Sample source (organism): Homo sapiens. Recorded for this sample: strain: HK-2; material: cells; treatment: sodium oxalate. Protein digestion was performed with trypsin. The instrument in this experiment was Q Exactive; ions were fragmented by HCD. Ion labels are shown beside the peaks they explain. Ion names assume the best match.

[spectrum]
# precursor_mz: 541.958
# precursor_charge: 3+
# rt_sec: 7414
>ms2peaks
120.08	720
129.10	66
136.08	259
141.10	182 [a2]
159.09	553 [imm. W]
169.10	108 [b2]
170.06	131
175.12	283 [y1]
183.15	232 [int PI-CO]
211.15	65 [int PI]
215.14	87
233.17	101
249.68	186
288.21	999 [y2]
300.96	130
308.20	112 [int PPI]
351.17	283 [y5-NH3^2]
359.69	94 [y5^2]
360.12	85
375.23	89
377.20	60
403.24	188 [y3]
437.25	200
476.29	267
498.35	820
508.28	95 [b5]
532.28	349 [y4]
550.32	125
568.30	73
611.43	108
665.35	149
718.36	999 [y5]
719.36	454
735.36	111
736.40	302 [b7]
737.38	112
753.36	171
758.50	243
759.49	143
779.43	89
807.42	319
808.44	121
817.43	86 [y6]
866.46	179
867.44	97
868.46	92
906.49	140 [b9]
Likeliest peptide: APPIELDAVWEDIR (confidence 99%)
Mods: none
Chemical formula: C74H114N18O23
Bond coverage: 9 of 13
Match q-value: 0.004
From protein: Pre-mRNA-processing factor 40 homolog A (PRPF40A, O75400)
Protein positions: 758-771
Protein's organism: Homo sapiens
Cleavage: one end was not made by the enzyme
Order not fixed by the main ion series: A1-P2, P3-E5, L6-D7